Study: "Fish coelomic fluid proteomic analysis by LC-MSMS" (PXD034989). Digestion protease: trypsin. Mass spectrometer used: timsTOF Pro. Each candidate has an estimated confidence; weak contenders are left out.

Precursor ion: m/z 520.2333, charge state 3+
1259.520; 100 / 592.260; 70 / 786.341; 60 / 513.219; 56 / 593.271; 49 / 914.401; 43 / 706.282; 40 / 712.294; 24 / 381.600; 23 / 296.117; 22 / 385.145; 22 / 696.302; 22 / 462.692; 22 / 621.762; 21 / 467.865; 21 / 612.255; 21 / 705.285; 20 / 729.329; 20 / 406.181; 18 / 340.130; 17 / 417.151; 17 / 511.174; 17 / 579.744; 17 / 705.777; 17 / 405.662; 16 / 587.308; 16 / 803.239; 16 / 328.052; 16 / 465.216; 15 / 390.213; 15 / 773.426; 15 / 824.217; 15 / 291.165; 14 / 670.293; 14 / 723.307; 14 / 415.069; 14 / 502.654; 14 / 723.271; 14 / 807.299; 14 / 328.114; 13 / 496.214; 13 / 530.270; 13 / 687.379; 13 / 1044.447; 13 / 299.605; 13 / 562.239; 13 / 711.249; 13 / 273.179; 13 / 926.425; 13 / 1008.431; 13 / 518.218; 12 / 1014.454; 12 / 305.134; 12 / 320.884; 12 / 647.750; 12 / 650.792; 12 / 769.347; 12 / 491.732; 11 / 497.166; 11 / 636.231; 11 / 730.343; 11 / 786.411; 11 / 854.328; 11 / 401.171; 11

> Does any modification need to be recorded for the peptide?
Nope.

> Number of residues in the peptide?
It has 13 residues.

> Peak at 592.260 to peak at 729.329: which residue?
With a residue mass of 137.059, histidine (H) matches the gap of 137.069.

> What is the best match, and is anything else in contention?
IWTDEQGHSSNER
Confidence: 99%
Also possible: -

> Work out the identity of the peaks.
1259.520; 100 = y11+ / 592.260; 70 = y5+ / 786.341; 60 = y7+ / 513.219; 56 = y9-H2O++ / 593.271; 49 = ? / 914.401; 43 = y8+ / 706.282; 40 = ? / 712.294; 24 = y6-NH3+ / 381.600; 23 = ? / 296.117; 22 = ? / 385.145; 22 = ? / 696.302; 22 = ? / 462.692; 22 = ? / 621.762; 21 = y11-NH3++ / 467.865; 21 = ? / 612.255; 21 = ? / 705.285; 20 = ? / 729.329; 20 = y6+ / 406.181; 18 = ? / 340.130; 17 = ? / 417.151; 17 = ? / 511.174; 17 = ? / 579.744; 17 = y10++ / 705.777; 17 = ? / 405.662; 16 = ? / 587.308; 16 = ? / 803.239; 16 = ? / 328.052; 16 = ? / 465.216; 15 = ? / 390.213; 15 = ? / 773.426; 15 = ? / 824.217; 15 = ? / 291.165; 14 = ? / 670.293; 14 = ? / 723.307; 14 = y12++ / 415.069; 14 = ? / 502.654; 14 = ? / 723.271; 14 = ? / 807.299; 14 = ? / 328.114; 13 = ? / 496.214; 13 = ? / 530.270; 13 = ? / 687.379; 13 = ? / 1044.447; 13 = ? / 299.605; 13 = ? / 562.239; 13 = b10-H2O++ / 711.249; 13 = ? / 273.179; 13 = ? / 926.425; 13 = ? / 1008.431; 13 = ? / 518.218; 12 = ? / 1014.454; 12 = ? / 305.134; 12 = ? / 320.884; 12 = ? / 647.750; 12 = ? / 650.792; 12 = ? / 769.347; 12 = ? / 491.732; 11 = ? / 497.166; 11 = ? / 636.231; 11 = ? / 730.343; 11 = ? / 786.411; 11 = ? / 854.328; 11 = ? / 401.171; 11 = y3-NH3+

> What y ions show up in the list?
y5, y6, y7, y8, y10, y11 and y12.

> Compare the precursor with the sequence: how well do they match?
Compared with the calculated m/z (520.2342), the error amounts to -1.7 ppm.